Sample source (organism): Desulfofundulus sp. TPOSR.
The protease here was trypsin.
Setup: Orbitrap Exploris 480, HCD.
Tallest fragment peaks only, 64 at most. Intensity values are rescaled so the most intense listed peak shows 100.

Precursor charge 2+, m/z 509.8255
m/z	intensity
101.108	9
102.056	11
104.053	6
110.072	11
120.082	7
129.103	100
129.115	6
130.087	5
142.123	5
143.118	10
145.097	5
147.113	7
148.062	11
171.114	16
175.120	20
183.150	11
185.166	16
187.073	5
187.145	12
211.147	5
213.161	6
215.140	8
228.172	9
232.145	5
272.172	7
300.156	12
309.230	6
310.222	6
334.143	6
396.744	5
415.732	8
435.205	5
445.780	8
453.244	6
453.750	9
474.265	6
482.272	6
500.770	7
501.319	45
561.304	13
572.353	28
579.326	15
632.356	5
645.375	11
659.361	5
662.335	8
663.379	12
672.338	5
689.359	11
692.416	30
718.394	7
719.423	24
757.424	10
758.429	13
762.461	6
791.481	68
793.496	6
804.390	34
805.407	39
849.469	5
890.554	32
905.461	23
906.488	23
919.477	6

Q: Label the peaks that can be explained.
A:
m/z 147.113: y1 +K
m/z 579.326: y4 +FER
m/z 692.416: y5 +L
m/z 791.481: y6 +V
m/z 890.554: y7 +V
m/z 445.780: y7^2
m/z 228.172: b2 +KV
m/z 129.103: y1-H2O
m/z 130.087: y1-NH3
m/z 211.147: b2-NH3
m/z 309.230: b3-H2O
m/z 101.108: a1
m/z 501.319: p-NH3^2
m/z 102.056: E immonium
m/z 120.082: F immonium
m/z 129.115: R immonium

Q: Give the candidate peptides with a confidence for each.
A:
- KVVLFERK (confidence 0.99)

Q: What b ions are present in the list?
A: b2.